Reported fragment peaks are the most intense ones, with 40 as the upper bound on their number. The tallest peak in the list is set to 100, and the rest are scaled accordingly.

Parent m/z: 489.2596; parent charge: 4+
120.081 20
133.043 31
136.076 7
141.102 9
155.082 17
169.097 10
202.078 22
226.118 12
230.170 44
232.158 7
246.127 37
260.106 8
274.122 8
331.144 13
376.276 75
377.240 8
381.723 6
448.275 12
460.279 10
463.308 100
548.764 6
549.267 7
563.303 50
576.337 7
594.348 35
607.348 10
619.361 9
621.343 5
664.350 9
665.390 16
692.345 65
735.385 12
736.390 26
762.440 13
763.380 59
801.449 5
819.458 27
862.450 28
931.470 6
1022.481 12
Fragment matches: y1 376.276, y2 463.308, y2^2 232.158, y3 594.348, y4 665.390, y5 762.440, y5^2 381.723, y6 819.458, b1 377.240, b2 448.275, b3 563.303, b4 692.345, b5 763.380, b6 862.450, b7 1022.481, y3-H2O 576.337, y6-H2O 801.449, a4 664.350, a5 735.385, internal-PA-CO 141.102, internal-GP 155.082, internal-PA 169.097, internal-GPA 226.118, internal-C(+57.02)I-CO 246.127, internal-VC(+57.02) 260.106, internal-C(+57.02)I 274.122, internal-AVC(+57.02) 331.144, immonium F 120.081, immonium C(cam) 133.043, intact tag 230.170
Candidate: (+229.16)-FADEAVC(+57.02)IGPAMSK(+229.16)
Conf.: 99%
Modified residues: a TMT 6/10/11-plex tag on the N-terminus, carbamidomethylation on C7 and a TMT 6/10/11-plex tag on K14
Chemical formula: C80[13C]8H142N18[15N]2O25S2
Calculated mass: 1953.0106 Da
Error: -0.6 ppm
Explained intensity: 87%
Bonds covered: 13 of 13
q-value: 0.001
Residues the ladder does not order: none

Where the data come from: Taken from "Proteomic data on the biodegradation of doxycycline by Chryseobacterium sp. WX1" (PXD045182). The sample was prepared from Chryseobacterium sp. P567. Sample conditions: strain: WX1; material: cells; time: 24 h; medium: doxycycline degradation medium. Proteolytic enzyme: trypsin. Mass spectrometer: Orbitrap Exploris 480. Fragmentation method: HCD.